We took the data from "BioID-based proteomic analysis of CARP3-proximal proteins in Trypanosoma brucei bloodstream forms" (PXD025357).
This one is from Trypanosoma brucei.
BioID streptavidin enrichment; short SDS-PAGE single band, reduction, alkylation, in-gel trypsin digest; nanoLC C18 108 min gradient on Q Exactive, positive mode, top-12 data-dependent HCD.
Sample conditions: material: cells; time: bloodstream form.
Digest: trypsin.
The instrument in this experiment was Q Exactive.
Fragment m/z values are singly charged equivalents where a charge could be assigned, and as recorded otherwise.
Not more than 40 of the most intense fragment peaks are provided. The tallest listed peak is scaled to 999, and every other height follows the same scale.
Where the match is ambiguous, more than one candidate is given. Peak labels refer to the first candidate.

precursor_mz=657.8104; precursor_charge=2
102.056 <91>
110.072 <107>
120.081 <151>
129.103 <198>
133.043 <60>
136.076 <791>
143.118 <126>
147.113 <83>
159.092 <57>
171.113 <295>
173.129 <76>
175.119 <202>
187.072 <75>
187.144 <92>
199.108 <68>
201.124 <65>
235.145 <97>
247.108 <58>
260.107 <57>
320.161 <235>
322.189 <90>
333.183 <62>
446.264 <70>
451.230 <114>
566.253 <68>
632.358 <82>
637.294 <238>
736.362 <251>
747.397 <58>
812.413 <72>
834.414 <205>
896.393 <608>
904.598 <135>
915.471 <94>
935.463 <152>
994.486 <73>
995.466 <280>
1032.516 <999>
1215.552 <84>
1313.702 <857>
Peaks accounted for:
175.119	y1
322.189	y2
451.230	y3
566.253	y4
637.294	y5
736.362	y6
896.393	y7
995.466	y8
1215.552	y10
320.161	b3
129.103	a2
143.118	int VA-CO
171.113	int VA
187.072	int AD
260.107	int VC[Carbamidomethyl]
102.056	imm(E)
120.081	imm(F)
133.043	imm(C(cam))
136.076	imm(Y)
Assignment: VGYVC[Carbamidomethyl]VADEFR (very strong)
Calculated monoisotopic mass: 1313.6074 Da; Error: -0.9 ppm; Share of listed intensity explained: 53%; Protein: DUF155 domain-containing protein (Tb11.02.1180, Q386E2); Species: Trypanosoma brucei; Precursor neutral mass: 1313.606 Da; Residues whose order the peaks leave open: G2-Y3